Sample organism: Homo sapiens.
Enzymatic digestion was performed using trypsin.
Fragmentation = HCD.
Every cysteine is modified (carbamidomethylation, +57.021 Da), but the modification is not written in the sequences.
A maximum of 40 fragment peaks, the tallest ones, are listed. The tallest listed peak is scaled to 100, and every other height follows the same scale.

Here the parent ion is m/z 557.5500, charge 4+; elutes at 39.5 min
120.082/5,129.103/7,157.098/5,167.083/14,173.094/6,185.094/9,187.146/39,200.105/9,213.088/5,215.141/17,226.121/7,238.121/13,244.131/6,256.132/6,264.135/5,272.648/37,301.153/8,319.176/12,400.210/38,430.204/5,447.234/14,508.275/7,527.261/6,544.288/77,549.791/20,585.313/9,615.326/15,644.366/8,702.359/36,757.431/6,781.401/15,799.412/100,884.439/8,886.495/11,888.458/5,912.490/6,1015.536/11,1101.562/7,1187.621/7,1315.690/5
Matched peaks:
  319.176 y3
  447.234 y4
  544.288 y5
  272.648 y5^2+
  615.326 y6
  702.359 y7
  799.412 y8
  400.210 y8^2+
  912.490 y9
  215.141 b2
  644.366 b6
  886.495 b8
  1015.536 b9
  508.275 b9^2+
  1187.621 b11
  1315.690 b12
  430.204 y4-NH3
  527.261 y5-NH3
  264.135 y5-NH3^2+
  781.401 y8-H2O
  549.791 b10-H2O^2+
  585.313 b11-H2O^2+
  187.146 a2
  157.098 internal PS-CO
  167.083 internal PS-H2O
  173.094 internal TA
  185.094 internal PS
  200.105 internal AQ
  226.121 internal PQ
  238.121 internal PSA-H2O
  244.131 internal DK
  256.132 internal PSA
  301.153 internal TAQ
Candidates, best first:
- TLDKVSLEETAQLPSAPQGSR (near certain, 99%)
Error: +9.7 ppm
Cleavages seen: 12 of 20
Protein: Partner of Y14 and mago (PYM1, Q9BRP8)
Measured neutral mass: 2226.171 Da
Order not shown by the fragments: T1-L2, D3-S6, L7-E8, T10-A11, G19-R21